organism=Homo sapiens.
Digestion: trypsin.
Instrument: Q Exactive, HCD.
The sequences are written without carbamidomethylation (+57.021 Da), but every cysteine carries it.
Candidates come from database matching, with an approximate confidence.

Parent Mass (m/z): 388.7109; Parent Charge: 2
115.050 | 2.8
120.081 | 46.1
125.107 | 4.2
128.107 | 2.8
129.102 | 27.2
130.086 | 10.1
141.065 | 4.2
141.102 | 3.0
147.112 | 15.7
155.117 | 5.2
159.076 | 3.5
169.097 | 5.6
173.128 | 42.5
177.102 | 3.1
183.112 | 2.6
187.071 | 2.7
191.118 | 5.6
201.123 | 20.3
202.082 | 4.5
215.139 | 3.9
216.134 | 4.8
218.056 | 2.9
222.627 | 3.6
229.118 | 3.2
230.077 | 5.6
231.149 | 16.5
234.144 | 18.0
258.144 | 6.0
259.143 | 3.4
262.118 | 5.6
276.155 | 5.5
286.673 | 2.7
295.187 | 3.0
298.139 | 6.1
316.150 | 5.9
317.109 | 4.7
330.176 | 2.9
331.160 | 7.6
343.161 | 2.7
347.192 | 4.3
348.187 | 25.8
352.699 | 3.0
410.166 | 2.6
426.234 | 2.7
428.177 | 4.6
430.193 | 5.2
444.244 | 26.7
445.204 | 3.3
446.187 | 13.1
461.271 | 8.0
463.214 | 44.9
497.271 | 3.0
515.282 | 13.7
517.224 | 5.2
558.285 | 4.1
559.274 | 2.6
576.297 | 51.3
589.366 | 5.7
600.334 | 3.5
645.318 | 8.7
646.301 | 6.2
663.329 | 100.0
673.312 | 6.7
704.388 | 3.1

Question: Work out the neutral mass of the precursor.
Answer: First m/z − 1.00728, then × 2: 775.407 Da.

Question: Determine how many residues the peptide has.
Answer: Residue count: 7.

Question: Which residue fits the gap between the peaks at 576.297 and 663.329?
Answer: Gap: 87.032 | Match: serine (S) | Residue mass: 87.032

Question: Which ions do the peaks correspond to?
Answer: 147.112 = y1 +K, 234.144 = y2 +S, 348.187 = y3 +N, 463.214 = y4 +D, 576.297 = y5 +I, 663.329 = y6 +S, 201.123 = b2 +LS, 129.102 = y1-18, 130.086 = y1-17, 216.134 = y2-18, 330.176 = y3-18, 331.160 = y3-17, 445.204 = y4-18, 446.187 = y4-17, 558.285 = y5-18, 559.274 = y5-17, 645.318 = y6-18, 646.301 = y6-17, 183.112 = b2-18, 173.128 = a2, 202.082 = NS internal, 229.118 = ID internal, 230.077 = DN internal, 298.139 = SID-18 internal, 316.150 = SID internal, 317.109 = DNS internal, 343.161 = IDN internal, 430.193 = SIDN internal

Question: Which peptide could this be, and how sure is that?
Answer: LSIDNSK
Probability correct: 0.99

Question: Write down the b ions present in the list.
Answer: b2.

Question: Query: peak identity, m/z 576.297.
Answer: Identity of m/z 576.297: y5 - the last 5 residues (IDNSK), charge 1+.

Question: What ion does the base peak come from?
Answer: The ion observed at m/z 663.329 is y6. It represents the last 6 residues (SIDNSK), charge 1+.